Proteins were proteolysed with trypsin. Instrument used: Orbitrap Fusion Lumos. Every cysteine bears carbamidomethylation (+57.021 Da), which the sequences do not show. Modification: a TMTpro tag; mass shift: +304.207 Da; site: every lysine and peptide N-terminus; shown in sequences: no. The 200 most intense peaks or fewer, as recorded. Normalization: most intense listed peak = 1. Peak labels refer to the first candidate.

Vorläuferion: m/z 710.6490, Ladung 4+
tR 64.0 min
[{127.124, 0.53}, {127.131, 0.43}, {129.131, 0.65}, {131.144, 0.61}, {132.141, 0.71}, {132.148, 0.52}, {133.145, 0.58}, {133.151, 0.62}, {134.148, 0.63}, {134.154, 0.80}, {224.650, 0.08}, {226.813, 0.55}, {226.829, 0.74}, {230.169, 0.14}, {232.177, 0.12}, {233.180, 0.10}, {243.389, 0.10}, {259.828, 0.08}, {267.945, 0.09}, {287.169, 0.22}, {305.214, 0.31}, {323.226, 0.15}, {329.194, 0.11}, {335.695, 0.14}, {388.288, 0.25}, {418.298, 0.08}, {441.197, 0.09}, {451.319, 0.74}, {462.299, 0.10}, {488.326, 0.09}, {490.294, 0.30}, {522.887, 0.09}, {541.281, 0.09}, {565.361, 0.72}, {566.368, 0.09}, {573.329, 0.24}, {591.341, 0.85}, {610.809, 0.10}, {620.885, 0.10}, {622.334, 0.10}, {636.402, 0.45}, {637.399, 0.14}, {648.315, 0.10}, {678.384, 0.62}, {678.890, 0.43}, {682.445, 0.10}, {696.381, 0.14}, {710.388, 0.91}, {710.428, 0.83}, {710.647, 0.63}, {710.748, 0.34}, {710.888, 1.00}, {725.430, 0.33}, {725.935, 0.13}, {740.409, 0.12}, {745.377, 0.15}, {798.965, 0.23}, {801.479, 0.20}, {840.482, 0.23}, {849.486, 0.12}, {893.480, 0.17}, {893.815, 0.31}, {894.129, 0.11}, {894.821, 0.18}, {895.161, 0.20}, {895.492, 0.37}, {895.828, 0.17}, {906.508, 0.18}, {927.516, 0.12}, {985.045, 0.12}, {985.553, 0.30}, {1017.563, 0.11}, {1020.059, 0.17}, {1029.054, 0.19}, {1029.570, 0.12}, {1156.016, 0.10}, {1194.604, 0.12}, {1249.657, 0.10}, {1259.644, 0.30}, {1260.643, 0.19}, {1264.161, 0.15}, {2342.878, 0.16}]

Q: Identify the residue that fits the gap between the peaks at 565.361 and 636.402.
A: A difference of 71.041 is observed; it matches alanine (A), residue mass 71.037.

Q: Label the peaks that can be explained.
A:
* 451.32 = y1
* 565.36 = y2
* 636.40 = y3
* 840.48 = y5
* 927.52 = y6
* 622.33 = y9(2+)
* 1020.06 = y13(2+)
* 490.29 = b2
* 591.34 = b3
* 801.48 = b5
* 1017.56 = b7
* 725.43 = b8(2+)
* 798.97 = b9(2+)
* 849.49 = b10(2+)
* 906.51 = b11(2+)
* 1029.05 = b14(2+)
* 573.33 = b3-H2O
* 462.30 = a2
* 710.65 = precursor(4+)
* 305.21 = whole tag
* 127.12 = tag reporter
* 127.13 = tag reporter
* 129.13 = tag reporter
* 131.14 = tag reporter
* 132.14 = tag reporter
* 132.15 = tag reporter
* 133.15 = tag reporter
* 133.15 = tag reporter
* 134.15 = tag reporter
* 134.15 = tag reporter
* 566.37 = y2 isotope
* 637.40 = y3 isotope
* 725.94 = b8(2+) isotope

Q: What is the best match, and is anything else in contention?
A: NATPITN(deam)KFTNTSGFANK [high, 98%]

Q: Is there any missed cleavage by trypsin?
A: Yes, 1; the enzyme did not cut after K8.

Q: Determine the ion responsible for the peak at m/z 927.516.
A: You are looking at y6 at m/z 927.516, which corresponds to the last 6 residues (SGFANK), charge 1+.

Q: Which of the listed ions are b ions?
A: b2, b3, b5, b7, b8, b9, b10, b11 and b14.

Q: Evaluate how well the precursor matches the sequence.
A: The computed m/z is 710.6497; the error is therefore -1.0 ppm.